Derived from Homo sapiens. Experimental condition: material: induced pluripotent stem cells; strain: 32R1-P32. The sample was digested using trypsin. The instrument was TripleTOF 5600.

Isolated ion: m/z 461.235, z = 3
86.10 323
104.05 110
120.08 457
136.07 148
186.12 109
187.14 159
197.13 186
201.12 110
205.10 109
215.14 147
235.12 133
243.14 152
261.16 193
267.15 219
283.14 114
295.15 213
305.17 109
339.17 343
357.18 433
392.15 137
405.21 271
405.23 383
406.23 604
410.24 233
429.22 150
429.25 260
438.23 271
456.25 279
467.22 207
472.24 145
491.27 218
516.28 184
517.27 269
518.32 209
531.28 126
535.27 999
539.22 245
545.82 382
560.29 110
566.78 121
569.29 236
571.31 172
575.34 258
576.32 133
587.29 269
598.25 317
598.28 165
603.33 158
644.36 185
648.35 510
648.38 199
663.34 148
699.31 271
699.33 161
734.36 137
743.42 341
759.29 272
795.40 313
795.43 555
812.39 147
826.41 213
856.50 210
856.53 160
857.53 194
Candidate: ELNVMFIETSAK [almost certain]
PTMs: none
Elemental formula: C61H100N14O20S
Monoisotopic mass: 1380.6959 Da
Share of listed intensity explained: 39%
Bond coverage: 6 of 11
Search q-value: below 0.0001
Protein's organism: Homo sapiens
Stretches of unproven order: E1-N3, T9-K12
Explained peaks:
L/I immonium: 86.10
M immonium: 104.05
F immonium: 120.08
y2-17: 201.12
a2: 215.14
b3-18: 339.17
b3: 357.18
y4: 406.23
b4-18: 438.23
b4: 456.25
int VMFI: 491.27
y5-18: 517.27
y5: 535.27
b5: 587.29
y6: 648.35
b6: 734.36
y7: 795.43